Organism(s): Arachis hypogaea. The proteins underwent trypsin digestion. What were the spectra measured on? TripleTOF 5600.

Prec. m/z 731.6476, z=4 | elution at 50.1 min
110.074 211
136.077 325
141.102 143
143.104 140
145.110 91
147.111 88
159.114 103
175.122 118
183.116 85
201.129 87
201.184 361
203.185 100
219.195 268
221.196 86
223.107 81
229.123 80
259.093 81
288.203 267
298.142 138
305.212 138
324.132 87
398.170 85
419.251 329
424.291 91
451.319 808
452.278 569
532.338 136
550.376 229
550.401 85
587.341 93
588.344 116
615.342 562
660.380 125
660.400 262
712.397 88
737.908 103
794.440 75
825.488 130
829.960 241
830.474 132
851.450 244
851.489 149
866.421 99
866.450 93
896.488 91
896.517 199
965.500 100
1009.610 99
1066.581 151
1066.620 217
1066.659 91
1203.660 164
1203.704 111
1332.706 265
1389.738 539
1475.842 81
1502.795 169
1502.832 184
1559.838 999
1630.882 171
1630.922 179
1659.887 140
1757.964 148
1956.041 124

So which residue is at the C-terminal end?
Residue: lysine (K).

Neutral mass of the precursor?
In daltons, 2922.561, from (m/z − 1.00728) × 4.

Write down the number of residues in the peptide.
22 amino acid residues.

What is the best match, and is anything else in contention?
[+304.2054]-FYPLALGHEGIGVVESVGDEVK[+304.2054] 0.99

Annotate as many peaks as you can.
1559.84 -> b12; 451.32 -> y1; 452.28 -> b1; 615.34 -> b2; 1389.74 -> b10; 136.08 -> Y immonium; 1332.71 -> b9; 829.96 -> b13++; 550.38 -> y2; 1066.62 -> b7; 110.07 -> H immonium; 896.52 -> b5; 1502.83 -> b11; 851.49 -> y5; 1757.96 -> b14; 305.21 -> whole tag; 825.49 -> b4; 1956.04 -> b16-H2O; 1203.70 -> b8; 1009.61 -> b6; 587.34 -> a2; 424.29 -> a1; 712.40 -> b3; 324.13 -> int GHE

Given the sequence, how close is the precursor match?
Calculated m/z 731.6561 implies an error of -11.6 ppm.

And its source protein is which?
Enoyl reductase (ER) domain-containing protein (Ahy_B03g067565, A0A445A786), residues 180 to 201.